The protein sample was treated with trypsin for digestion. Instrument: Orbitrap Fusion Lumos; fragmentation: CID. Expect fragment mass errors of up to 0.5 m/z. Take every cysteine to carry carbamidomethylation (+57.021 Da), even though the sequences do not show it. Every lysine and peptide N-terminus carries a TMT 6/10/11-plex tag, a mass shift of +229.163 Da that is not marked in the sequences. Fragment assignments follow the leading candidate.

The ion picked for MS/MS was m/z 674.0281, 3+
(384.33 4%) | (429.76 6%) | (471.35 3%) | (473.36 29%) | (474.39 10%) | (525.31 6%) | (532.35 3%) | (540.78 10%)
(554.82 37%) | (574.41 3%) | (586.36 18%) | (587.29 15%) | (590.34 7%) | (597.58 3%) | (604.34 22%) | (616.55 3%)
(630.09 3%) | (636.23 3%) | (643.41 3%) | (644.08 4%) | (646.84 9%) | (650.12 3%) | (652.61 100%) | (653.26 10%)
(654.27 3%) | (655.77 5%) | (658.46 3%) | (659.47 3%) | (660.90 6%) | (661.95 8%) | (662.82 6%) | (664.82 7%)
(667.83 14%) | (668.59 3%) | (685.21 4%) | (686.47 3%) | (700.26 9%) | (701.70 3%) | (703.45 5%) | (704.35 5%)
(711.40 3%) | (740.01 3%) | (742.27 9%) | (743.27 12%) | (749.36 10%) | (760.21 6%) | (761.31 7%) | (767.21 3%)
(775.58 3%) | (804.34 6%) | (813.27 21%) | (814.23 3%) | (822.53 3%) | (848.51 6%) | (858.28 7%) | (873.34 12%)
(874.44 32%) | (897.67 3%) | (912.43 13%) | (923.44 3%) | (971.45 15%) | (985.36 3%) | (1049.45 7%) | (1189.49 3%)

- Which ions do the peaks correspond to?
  [(471.35, "b2"), (525.31, "y8 2+"), (554.82, "b7 2+"), (604.34, "b8 2+"), (652.61, "y10-H2O 2+ or b9-NH3 2+"), (660.90, "b9 2+"), (700.26, "y5"), (711.40, "b10 2+"), (813.27, "y6"), (814.23, "y6 isotope"), (912.43, "y7"), (923.44, "b13 2+"), (971.45, "b6"), (1049.45, "y8")]

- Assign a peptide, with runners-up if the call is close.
  * QLLNCLHVITM[+15.9949]YNR [high, 99%]